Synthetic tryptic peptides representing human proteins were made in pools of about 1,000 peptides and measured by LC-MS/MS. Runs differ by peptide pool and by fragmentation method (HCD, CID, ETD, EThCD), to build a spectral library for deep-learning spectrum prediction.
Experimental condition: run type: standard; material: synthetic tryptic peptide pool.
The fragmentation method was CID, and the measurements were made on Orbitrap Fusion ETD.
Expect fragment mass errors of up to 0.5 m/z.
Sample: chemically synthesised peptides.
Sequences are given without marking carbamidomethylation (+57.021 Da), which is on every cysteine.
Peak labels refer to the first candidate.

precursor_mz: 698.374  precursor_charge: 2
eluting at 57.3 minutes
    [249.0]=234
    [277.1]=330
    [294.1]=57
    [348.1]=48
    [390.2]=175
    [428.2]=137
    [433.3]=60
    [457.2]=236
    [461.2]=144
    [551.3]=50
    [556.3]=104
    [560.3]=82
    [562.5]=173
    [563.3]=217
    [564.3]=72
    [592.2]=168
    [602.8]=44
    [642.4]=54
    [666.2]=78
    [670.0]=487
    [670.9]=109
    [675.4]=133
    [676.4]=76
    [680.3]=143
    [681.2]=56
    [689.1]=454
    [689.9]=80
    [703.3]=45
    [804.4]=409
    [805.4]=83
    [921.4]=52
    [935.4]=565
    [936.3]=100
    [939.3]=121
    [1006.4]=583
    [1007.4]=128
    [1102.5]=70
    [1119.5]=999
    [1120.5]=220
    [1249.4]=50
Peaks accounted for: 294.1: y2+ +FK | 457.2: y3+ +Y | 556.3: y4+ +V | 703.3: y5+ +F | 804.4: y6+ +T | 935.4: y7+ +M | 1006.4: y8+ +A | 1119.5: y9+ +L | 560.3: y9++ | 277.1: b2+ +YL | 390.2: b3+ +L | 461.2: b4+ +A | 592.2: b5+ +M | 939.3: b8+ +TFV | 1249.4: b10+ +YF | 551.3: y9-H2O++ | 675.4: b6-H2O+ | 921.4: b8-H2O+ | 249.0: a2+ | 433.3: a4+ | 689.1: precursor-H2O++ | 676.4: b6-H2O+ isotope | 805.4: y6+ isotope | 936.3: y7+ isotope | 1007.4: y8+ isotope | 1120.5: y9+ isotope
Assignment: YLLAMTFVYFK [firm, 99%]
Cleavages seen: 9 of 10
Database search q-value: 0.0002
Order taken from the database: Y1-L2